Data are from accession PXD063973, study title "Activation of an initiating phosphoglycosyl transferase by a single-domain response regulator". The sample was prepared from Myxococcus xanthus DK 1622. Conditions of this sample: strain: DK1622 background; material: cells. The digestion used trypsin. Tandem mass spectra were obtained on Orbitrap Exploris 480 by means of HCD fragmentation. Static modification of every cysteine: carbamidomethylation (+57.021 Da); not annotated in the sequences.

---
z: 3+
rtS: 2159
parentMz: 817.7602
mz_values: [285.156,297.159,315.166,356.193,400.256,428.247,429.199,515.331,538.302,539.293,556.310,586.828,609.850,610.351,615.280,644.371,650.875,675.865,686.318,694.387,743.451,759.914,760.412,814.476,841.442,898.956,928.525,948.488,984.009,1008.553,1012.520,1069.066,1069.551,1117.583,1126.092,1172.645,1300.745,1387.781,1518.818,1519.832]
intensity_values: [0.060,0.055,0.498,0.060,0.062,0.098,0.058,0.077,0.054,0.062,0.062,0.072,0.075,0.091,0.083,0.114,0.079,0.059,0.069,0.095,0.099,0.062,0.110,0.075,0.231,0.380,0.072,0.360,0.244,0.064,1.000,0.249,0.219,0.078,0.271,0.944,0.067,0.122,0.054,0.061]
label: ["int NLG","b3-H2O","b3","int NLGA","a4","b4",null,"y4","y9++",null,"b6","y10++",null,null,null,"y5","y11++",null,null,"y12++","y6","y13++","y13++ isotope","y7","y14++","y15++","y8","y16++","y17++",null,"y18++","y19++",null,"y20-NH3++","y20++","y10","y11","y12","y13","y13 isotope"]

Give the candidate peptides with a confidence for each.
SLNLGAVDYMSKPFNAVELLNR [99%]

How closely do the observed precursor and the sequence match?
m/z calculated: 817.7615. Resulting error: -1.6 ppm.

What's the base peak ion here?
m/z 1012.520 is y18++: the last 18 residues (GAVDYMSKPFNAVELLNR), charge 2+.

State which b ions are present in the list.
b3, b4 and b6.